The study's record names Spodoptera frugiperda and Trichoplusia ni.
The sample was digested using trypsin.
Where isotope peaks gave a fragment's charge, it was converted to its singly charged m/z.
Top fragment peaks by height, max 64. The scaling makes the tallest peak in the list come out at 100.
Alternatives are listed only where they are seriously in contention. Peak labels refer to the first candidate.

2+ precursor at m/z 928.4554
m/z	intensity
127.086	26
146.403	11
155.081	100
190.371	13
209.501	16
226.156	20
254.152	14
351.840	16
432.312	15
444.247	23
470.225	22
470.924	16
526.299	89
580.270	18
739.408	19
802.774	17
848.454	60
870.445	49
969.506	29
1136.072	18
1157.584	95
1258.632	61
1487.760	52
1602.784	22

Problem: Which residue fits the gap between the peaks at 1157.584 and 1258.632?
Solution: Spacing 101.048 -> threonine (T), residue mass 101.048.

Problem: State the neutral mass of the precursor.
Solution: Result 1854.896 Da; calc: (m/z − 1.00728) × 2.

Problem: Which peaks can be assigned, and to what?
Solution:
y(4)+ 526.299
y(6)+ +NV 739.408
y(7)+ +M 870.445
y(8)+ +V 969.506
y(10)+ +GM 1157.584
y(11)+ +T 1258.632
y(14)+ +DTQ 1602.784
b(2)+ +GP 155.081
b(3)+ +V 254.152
b(5)+ +DT 470.225
b(6)-H2O+ 580.270
a(2)+ 127.086
a(3)+ 226.156

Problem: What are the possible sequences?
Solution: GPVDTQTGMVMNVHELK
Estimated confidence: 0.99

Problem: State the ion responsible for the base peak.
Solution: What appears at m/z 155.081 is b(2)+, namely the first 2 residues (GP), charge 1+.

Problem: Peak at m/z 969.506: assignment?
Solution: You are looking at y(8)+ at m/z 969.506, which corresponds to the last 8 residues (VMNVHELK), charge 1+.

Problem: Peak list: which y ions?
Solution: y4, y6, y7, y8, y10, y11 and y14.

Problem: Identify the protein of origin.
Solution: 6-pyruvoyl tetrahydrobiopterin synthase (LOC113501683, A0A7E5WE04, Trichoplusia ni), residues 56 to 72.